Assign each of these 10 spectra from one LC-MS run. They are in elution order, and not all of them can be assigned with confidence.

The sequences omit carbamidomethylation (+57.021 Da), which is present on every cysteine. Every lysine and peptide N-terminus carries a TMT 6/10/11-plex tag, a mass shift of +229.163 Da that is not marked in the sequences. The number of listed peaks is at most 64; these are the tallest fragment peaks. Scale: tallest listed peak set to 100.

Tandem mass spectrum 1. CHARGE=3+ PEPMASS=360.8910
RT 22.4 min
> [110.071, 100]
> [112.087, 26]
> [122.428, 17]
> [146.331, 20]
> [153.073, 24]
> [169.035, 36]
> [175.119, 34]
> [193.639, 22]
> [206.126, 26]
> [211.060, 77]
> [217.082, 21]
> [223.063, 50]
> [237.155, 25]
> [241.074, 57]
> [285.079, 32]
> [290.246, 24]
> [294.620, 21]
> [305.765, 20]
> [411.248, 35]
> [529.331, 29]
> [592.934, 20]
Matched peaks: no assignments
Peptide: no confident match

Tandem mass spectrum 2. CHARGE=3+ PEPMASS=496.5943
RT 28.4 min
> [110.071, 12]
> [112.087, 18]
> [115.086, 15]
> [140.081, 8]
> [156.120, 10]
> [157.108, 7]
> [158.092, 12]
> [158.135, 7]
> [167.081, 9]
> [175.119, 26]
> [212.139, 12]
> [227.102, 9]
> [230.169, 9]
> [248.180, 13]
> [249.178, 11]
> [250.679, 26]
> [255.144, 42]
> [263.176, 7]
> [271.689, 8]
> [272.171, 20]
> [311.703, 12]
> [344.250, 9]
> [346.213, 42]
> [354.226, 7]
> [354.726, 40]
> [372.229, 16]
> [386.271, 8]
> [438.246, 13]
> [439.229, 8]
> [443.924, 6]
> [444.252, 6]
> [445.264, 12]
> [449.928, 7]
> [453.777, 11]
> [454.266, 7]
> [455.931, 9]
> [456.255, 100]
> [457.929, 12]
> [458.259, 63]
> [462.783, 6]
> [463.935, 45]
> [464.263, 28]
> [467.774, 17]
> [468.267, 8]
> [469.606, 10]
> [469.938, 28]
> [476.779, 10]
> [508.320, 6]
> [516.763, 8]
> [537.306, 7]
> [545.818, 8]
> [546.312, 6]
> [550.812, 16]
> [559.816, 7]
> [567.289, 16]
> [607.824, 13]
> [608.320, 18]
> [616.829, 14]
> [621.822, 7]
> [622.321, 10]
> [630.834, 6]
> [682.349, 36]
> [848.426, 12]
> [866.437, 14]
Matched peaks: no assignments
Peptide: unknown

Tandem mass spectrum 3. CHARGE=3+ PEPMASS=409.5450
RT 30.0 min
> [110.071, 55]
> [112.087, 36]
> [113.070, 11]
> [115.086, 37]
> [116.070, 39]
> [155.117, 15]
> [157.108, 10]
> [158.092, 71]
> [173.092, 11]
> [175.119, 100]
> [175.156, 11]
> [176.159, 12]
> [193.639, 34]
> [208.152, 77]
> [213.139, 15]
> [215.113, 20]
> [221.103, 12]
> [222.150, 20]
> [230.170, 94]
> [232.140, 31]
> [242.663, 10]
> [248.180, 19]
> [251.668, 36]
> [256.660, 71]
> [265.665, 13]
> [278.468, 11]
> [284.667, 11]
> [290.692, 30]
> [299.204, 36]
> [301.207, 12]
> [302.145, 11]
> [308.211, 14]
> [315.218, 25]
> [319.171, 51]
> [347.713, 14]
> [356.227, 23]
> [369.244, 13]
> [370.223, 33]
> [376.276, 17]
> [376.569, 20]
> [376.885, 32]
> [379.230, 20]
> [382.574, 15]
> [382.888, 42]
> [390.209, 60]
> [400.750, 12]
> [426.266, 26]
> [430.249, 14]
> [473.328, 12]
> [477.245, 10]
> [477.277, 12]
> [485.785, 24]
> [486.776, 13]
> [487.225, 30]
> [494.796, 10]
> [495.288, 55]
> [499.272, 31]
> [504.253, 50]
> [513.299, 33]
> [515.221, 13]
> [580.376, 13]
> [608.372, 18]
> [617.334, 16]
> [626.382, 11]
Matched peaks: y1 at 175.12; y2 at 232.14; y3 at 319.17; y4 at 390.21; y5 at 504.25; y6 at 617.33; b1^2 at 193.64; b2^2 at 222.15; y1-H2O at 157.11; y1-NH3 at 158.09; y2-NH3 at 215.11; y3-NH3 at 302.15; y5-NH3 at 487.23; b2-NH3 at 426.27; b3-H3PO4^2 at 256.66; b5-H3PO4^2 at 370.22; parent-H3PO4^3 at 376.89; imm(R-NH3) at 112.09; cleaved tag at 230.17
Peptide: RGS[Phospho]LNASGR (prob. 99%)
Matched intensity: 45%

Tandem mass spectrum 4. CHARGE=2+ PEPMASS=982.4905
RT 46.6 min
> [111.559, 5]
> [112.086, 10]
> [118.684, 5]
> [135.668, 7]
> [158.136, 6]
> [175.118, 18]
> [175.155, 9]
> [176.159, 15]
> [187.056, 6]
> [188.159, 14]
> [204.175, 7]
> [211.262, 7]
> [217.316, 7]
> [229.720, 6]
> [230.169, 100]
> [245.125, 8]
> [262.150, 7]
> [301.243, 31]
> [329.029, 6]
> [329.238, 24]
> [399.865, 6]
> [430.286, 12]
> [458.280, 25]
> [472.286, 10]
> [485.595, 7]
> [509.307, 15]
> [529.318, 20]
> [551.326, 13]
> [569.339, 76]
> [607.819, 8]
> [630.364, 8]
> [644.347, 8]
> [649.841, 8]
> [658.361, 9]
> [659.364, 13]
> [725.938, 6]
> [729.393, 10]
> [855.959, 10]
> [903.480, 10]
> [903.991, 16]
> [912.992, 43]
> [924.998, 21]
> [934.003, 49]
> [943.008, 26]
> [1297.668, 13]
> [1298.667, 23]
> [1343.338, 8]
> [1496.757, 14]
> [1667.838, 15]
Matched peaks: y1 at 175.12; y2 at 262.15; y4 at 472.29; y5 at 569.34; b1 at 329.24; b2 at 458.28; b3 at 529.32; b4 at 658.36; b5 at 729.39; b11^2 at 607.82; y2-NH3 at 245.13; y5-H2O at 551.33; b12-H3PO4 at 1297.67; a1 at 301.24; a2 at 430.29; a4 at 630.36; imm(R-NH3) at 112.09; cleaved tag at 230.17
Peptide: VEAEAGGSGART[Phospho]PPLSR (prob. 98%)
Matched intensity: 50%

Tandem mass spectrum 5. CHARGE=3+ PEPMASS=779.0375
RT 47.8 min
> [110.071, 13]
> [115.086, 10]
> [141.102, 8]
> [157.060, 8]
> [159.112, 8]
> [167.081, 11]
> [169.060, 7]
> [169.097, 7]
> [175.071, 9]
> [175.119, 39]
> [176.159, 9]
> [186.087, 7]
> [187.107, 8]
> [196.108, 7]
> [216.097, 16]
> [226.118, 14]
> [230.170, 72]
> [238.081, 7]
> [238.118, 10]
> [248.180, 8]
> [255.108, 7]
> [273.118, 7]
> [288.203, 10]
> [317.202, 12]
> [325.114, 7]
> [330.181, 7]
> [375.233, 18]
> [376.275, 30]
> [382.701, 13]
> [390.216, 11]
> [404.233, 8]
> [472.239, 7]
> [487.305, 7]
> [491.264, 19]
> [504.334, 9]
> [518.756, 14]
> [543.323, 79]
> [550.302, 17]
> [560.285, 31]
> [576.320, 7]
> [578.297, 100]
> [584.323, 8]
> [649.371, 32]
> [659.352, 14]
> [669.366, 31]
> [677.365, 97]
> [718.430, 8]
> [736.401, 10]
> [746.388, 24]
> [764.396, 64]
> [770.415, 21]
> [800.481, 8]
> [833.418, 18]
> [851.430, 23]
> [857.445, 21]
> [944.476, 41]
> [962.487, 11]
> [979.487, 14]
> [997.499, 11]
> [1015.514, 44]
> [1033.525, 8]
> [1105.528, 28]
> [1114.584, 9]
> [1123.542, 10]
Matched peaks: y1 at 175.12; y2 at 288.20; y3 at 375.23; y5 at 543.32; b1 at 317.20; b2 at 404.23; b3 at 491.26; b4 at 578.30; b5 at 677.37; b6 at 764.40; b7 at 851.43; b8 at 979.49; b10 at 1123.54; y7-H3PO4 at 669.37; y8-H3PO4 at 770.42; y9-H3PO4 at 857.45; y10-H3PO4 at 944.48; y11-H3PO4 at 1015.51; y12-H3PO4 at 1114.58; b4-H2O at 560.29; b5-H2O at 659.35; b7-H2O at 833.42; b10-H2O at 1105.53; a4 at 550.30; a5 at 649.37; a6 at 736.40; internal PA-CO at 141.10; internal SS-H2O at 157.06; internal SV-CO at 159.11; internal PA at 169.10; internal SS at 175.07; internal QG at 186.09; internal SV at 187.11; internal SQ at 216.10; internal SQG-H2O at 255.11; internal SQG at 273.12; cleaved tag at 230.17
Peptide: SSSSVSSQGSVASSTGS[Phospho]PASIR (prob. 98%)
Matched intensity: 77%

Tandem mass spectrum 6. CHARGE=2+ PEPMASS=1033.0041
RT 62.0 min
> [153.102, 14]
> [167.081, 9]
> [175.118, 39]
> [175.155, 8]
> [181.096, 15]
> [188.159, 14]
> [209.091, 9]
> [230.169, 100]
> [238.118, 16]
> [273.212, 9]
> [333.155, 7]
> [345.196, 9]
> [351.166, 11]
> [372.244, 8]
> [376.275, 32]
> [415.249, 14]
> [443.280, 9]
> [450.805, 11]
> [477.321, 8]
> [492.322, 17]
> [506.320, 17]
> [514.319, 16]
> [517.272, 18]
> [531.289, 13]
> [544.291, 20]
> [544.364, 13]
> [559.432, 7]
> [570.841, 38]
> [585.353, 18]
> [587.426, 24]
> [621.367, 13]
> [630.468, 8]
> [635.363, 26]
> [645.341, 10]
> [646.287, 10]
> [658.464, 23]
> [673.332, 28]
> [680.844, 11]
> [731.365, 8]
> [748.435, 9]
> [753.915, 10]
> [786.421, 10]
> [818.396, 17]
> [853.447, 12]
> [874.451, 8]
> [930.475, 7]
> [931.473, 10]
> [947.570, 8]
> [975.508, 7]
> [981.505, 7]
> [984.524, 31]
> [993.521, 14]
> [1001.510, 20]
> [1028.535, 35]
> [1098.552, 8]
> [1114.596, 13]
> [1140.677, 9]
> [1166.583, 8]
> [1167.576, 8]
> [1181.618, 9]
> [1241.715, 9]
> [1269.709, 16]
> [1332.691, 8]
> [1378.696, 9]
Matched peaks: y1 at 175.12; y5 at 517.27; b2 at 415.25; b3 at 544.29; b4 at 673.33; b5 at 786.42; b7 at 930.48; b8 at 1001.51; b9 at 1114.60; y9-H3PO4 at 853.45; y13-H3PO4 at 1181.62; a4 at 645.34; cleaved tag at 230.17
Peptide: GQEEISGALPVAS[Phospho]PASSR (prob. 90%)
Matched intensity: 31%

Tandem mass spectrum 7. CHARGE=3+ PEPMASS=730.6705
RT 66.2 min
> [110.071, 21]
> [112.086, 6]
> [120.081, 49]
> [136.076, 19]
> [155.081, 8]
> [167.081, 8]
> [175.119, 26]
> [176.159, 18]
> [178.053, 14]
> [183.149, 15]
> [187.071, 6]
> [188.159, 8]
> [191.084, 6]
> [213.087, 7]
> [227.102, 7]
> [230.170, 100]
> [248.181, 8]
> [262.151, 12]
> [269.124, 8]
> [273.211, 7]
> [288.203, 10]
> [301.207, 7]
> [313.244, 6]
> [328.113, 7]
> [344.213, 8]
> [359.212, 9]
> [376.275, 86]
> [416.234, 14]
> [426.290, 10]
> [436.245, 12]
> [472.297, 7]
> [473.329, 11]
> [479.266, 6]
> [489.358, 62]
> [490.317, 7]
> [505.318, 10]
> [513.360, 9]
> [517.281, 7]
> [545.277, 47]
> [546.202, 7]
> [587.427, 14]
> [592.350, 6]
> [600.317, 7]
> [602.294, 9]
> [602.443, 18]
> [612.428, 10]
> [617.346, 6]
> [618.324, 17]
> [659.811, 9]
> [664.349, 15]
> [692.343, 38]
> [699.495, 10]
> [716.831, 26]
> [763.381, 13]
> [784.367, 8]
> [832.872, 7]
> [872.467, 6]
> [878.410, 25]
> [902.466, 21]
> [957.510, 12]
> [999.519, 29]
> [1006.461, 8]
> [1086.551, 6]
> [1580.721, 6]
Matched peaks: y1 at 175.12; y2 at 288.20; b1 at 301.21; b2 at 416.23; b3 at 545.28; b4 at 692.34; b5 at 763.38; b6 at 878.41; b7 at 1006.46; y6-H3PO4 at 618.32; y9-H3PO4 at 902.47; y10-H3PO4 at 999.52; y11-H3PO4 at 1086.55; a1 at 273.21; a3 at 517.28; a4 at 664.35; internal PGN at 269.12; imm(R-NH3) at 112.09; imm(F) at 120.08; cleaved tag at 230.17
Peptide: ADEFADQSPGNLS[Phospho]SSSLR (prob. 30%) or ADEFADQSPGNLSS[Phospho]SSLR (prob. 25%) or ADEFADQSPGNLSSS[Phospho]SLR (prob. 20%) or ADEFADQSPGNLSSSS[Phospho]LR (prob. 20%)

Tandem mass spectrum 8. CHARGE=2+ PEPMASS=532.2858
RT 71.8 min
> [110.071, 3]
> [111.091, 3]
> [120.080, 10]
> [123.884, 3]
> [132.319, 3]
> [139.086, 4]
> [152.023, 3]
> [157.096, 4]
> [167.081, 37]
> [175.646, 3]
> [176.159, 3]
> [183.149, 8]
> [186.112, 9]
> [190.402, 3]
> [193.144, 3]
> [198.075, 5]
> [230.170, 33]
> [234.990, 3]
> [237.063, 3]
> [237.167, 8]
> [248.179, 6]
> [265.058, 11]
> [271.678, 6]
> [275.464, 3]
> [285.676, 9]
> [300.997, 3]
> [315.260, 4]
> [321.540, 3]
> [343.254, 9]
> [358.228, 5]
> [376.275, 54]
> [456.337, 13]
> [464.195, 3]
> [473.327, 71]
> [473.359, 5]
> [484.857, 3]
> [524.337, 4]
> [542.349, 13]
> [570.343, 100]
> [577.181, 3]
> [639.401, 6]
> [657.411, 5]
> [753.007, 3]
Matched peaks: no assignments
Peptide: not identified

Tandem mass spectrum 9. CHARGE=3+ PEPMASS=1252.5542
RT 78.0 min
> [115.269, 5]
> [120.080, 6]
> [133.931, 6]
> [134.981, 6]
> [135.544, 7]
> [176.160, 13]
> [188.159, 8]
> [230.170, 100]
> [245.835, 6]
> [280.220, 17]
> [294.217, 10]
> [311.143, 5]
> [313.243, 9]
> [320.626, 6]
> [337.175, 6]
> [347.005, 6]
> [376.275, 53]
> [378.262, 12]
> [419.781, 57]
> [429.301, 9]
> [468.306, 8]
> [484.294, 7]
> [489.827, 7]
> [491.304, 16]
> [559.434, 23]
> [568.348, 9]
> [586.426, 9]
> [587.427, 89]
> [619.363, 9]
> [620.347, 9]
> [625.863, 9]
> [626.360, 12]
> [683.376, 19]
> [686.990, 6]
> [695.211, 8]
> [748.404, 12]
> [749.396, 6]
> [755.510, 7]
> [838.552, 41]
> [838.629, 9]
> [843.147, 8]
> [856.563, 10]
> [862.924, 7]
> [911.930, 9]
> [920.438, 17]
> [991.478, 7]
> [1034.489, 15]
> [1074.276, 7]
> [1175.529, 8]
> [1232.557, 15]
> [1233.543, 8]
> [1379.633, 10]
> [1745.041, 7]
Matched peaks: no assignments
Peptide: unidentified

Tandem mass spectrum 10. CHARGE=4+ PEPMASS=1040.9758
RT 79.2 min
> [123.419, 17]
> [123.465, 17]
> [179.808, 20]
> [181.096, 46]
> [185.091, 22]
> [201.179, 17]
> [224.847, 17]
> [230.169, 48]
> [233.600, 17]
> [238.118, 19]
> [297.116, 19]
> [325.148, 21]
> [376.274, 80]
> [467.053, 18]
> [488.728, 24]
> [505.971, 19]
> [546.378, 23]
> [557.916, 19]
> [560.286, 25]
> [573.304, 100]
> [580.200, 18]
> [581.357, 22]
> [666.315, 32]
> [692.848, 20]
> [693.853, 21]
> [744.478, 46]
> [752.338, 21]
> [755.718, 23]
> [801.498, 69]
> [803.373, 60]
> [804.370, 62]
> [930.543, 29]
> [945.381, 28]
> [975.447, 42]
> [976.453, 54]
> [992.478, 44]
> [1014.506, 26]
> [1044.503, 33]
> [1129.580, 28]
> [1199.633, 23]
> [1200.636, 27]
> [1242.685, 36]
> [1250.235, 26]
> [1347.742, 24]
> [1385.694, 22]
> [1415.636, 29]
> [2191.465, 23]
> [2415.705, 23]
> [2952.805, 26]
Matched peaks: y1 at 376.27; y3 at 546.38; y5 at 744.48; y6 at 801.50; y7 at 930.54; y10 at 1242.69; b3 at 573.30; b8 at 1044.50; cleaved tag at 230.17
Peptide: EVDPSTGELQS[Phospho]LQM[Oxidation]PES[Phospho]EGPSSLDPSQEGPTGLK (prob. 10%) or EVDPSTGELQS[Phospho]LQM[Oxidation]PESEGPS[Phospho]SLDPSQEGPTGLK (prob. 10%) or EVDPSTGELQS[Phospho]LQM[Oxidation]PESEGPSS[Phospho]LDPSQEGPTGLK (prob. 10%) or EVDPSTGELQSLQM[Oxidation]PES[Phospho]EGPS[Phospho]SLDPSQEGPTGLK (prob. 5%)

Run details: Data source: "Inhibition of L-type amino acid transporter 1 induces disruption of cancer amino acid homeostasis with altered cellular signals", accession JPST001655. The origin of the sample is Homo sapiens. Tryptic phosphopeptides enriched by Fe(III)-IMAC, TMT 10-plex labeled, mixed, high pH C18 fractionated; nano LC-MS/MS on Q Exactive, MS2-based TMT quantitation. Cleaved with trypsin. The experiment used Q Exactive as its mass spectrometer.